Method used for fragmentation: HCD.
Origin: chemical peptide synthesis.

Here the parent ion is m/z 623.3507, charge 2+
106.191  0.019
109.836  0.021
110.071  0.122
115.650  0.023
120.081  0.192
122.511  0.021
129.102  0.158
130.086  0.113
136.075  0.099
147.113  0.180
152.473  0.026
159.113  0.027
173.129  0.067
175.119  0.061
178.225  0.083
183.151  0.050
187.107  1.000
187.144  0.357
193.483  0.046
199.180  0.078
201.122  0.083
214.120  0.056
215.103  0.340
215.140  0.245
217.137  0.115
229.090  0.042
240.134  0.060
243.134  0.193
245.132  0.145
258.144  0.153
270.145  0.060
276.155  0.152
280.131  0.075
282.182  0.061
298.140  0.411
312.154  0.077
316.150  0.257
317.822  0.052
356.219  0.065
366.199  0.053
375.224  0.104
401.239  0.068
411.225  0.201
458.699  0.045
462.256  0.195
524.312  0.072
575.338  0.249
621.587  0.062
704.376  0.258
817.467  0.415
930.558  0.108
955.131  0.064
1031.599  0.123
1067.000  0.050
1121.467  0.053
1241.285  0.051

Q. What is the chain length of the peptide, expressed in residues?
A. 11 residues long.

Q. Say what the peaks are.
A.
  187.11 a2
  817.47 y7
  298.14 b3-H2O
  187.14 internal TL-CO
  215.10 b2
  704.38 y6
  316.15 b3
  575.34 y5
  215.14 internal TL
  411.23 b4-H2O
  462.26 y4
  243.13 internal LE
  147.11 y1
  129.10 y1-H2O
  258.14 y2-H2O
  276.16 y2
  1031.60 y9
  130.09 y1-NH3
  930.56 y8
  375.22 y3
  201.12 internal VT
  524.31 b5-H2O
  173.13 internal VT-CO
  356.22 internal LLE

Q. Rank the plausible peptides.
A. DVTLLELSVEK, confident, 99%

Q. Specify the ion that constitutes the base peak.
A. m/z 187.107 is due to a2, that is, the first 2 residues (DV), charge 1+, minus CO.